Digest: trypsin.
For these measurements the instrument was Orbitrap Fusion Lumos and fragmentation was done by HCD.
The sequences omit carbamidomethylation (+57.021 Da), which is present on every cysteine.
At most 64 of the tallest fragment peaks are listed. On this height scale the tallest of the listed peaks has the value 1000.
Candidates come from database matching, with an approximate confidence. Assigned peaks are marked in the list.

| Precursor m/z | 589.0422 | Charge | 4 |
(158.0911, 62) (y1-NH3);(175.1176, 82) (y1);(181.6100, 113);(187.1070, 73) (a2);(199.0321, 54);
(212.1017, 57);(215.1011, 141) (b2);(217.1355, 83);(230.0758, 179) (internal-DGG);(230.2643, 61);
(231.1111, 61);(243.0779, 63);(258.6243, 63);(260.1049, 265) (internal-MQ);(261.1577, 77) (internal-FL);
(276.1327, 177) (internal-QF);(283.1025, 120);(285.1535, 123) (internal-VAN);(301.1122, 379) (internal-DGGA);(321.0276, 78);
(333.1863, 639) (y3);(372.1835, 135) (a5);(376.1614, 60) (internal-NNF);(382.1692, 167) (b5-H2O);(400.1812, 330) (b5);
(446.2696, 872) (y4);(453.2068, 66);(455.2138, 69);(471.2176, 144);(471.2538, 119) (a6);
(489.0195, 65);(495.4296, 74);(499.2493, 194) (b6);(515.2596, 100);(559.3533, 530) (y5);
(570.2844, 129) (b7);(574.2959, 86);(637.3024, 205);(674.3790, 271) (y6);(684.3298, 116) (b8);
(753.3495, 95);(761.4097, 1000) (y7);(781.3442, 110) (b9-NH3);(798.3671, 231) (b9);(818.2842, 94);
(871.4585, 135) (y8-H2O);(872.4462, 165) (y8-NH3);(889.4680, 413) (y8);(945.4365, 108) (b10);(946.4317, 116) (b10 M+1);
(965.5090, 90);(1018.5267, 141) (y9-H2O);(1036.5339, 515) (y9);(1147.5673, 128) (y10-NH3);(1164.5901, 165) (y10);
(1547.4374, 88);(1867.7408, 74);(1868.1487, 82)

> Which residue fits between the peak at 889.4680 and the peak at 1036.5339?
A difference of 147.0659 is observed; it matches phenylalanine (F), residue mass 147.0684.

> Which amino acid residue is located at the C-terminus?
Arginine [R].

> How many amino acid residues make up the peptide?
It has 22 residues.

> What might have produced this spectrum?
VDGGAVANNFLMQFQSDILGTR, probability 99%